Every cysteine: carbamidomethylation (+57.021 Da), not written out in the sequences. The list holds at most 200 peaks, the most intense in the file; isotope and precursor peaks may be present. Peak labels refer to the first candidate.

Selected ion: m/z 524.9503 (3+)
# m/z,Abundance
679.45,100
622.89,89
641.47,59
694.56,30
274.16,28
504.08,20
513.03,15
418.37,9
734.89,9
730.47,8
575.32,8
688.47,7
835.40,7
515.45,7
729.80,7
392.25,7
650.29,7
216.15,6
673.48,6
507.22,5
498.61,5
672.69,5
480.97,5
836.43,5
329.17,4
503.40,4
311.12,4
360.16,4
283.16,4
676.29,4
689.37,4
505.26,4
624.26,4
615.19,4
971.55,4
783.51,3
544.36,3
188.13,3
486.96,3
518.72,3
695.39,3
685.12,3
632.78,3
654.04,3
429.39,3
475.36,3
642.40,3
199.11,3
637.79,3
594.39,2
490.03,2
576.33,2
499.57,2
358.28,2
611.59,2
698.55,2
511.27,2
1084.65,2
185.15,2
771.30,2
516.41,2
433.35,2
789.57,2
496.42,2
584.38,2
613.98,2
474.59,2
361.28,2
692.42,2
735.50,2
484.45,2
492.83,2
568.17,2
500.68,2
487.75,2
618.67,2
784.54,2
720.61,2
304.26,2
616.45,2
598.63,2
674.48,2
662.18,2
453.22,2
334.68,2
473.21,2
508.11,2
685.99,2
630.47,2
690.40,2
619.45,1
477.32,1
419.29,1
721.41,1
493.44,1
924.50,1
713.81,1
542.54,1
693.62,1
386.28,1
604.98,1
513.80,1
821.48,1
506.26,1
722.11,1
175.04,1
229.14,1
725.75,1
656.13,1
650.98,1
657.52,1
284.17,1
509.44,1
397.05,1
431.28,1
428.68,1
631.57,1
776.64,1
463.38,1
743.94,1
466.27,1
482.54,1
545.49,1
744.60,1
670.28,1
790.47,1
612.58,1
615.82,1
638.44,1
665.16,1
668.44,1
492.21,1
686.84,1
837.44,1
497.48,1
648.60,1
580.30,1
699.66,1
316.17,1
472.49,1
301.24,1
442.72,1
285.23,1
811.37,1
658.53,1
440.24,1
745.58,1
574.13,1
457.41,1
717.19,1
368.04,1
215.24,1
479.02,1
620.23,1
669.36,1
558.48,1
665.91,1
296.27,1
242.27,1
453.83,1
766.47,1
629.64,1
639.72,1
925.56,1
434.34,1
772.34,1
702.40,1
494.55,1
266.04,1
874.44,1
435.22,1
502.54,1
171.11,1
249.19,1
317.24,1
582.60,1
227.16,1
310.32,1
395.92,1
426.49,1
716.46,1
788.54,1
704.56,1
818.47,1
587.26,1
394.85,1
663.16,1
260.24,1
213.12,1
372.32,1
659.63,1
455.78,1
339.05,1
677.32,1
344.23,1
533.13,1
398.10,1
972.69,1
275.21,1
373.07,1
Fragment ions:
a2: 188.13
b2: 216.15
y2: 274.16
b3-H2O: 311.12
b3: 329.17
y7 2+: 429.39
y4: 503.40
y10 2+: 594.39
y11 2+: 622.89
b12-H2O 2+: 641.47
y12 2+: 679.45
Peptide: NTLGNTDIIKNDVR (confident, 99%)
Mods: none; Monoisotopic mass: 1571.8267 Da; Matched intensity: 42%; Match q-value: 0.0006; From protein: Trigger factor (tig, A6QHK9); Species: Staphylococcus aureus

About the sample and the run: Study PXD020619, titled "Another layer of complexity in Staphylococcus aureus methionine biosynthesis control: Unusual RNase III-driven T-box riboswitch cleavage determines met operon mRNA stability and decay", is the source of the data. The sample originates from Staphylococcus aureus subsp. aureus str. Newman. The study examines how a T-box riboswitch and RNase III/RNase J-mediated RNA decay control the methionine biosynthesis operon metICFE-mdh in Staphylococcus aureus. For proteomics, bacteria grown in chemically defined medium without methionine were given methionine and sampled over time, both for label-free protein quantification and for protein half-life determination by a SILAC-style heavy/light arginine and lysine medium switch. Conditions of this sample: strain: Newman; material: cells; medium: chemically defined medium without methionine; treatment: methionine addition after methionine deprivation; dose: 10 mM methionine; time: 240 min after methionine addition; method: Orbitrap Elite, label-free. Proteolysis was carried out with trypsin. Fragmentation by CID. The fragment scans are low resolution (about ±0.5 m/z).